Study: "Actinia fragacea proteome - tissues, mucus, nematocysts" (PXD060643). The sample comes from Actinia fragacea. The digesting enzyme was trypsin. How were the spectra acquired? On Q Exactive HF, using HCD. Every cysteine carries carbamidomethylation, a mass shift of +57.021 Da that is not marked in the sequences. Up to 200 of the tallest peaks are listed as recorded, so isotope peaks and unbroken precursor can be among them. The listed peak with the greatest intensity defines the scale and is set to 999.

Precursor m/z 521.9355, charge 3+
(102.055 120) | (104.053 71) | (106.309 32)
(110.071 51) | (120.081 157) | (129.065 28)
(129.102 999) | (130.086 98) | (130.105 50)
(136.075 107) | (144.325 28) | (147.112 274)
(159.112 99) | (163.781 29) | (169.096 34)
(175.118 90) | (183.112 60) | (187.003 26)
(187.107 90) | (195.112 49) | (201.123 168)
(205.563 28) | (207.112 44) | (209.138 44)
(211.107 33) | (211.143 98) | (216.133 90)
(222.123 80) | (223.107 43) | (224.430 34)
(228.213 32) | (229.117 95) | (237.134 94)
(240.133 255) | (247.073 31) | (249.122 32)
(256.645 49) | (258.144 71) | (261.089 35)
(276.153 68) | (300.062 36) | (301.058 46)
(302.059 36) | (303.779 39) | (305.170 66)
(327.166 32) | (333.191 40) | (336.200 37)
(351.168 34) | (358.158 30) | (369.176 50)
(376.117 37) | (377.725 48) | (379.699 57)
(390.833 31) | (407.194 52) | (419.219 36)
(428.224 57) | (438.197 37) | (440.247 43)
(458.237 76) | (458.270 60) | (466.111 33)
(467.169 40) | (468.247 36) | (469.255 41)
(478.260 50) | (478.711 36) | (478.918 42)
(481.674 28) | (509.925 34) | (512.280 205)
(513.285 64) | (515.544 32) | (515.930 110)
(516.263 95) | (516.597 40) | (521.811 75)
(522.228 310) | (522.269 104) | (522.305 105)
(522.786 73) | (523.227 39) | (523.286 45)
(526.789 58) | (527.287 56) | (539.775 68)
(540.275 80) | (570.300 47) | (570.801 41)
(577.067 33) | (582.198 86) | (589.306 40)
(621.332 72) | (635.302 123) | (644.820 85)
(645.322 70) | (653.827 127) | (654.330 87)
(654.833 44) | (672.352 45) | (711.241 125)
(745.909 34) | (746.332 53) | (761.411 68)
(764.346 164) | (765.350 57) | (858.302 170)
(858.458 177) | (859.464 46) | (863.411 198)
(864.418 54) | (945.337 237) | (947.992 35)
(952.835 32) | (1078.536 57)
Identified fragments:
102.055 a1
104.053 imm M
129.102 y1-18
130.086 y1-17
130.105 y1-18+i
147.112 y1
240.133 b2-18
258.144 b2
276.153 y2
358.158 internal EID
369.176 b3-18
376.117 internal DME
407.194 y3
468.247 b4-18
478.918 y12^3
515.930 p-18^3
516.263 p-18^3+i
516.597 p-18^3+2i
539.775 y9^2
540.275 y9^2+i
570.300 b10-18^2
570.801 b10-18^2+i
589.306 y10^2
635.302 y5
644.820 b11^2
645.322 b11^2+i
653.827 y11^2
654.330 y11^2+i
654.833 y11^2+2i
746.332 y6-18
764.346 y6
765.350 y6+i
863.411 y7
864.418 y7+i
1078.536 y9
First choice: EKEVSKVEIDMEK (99%)
Modifications: none | Chemical formula: C66H114N16O25S | Calculated mass: 1562.7862 Da | Matched intensity: 42% | Backbone bonds with an ion: 10 of 12 | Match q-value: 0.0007 | Measured neutral mass: 1562.785 Da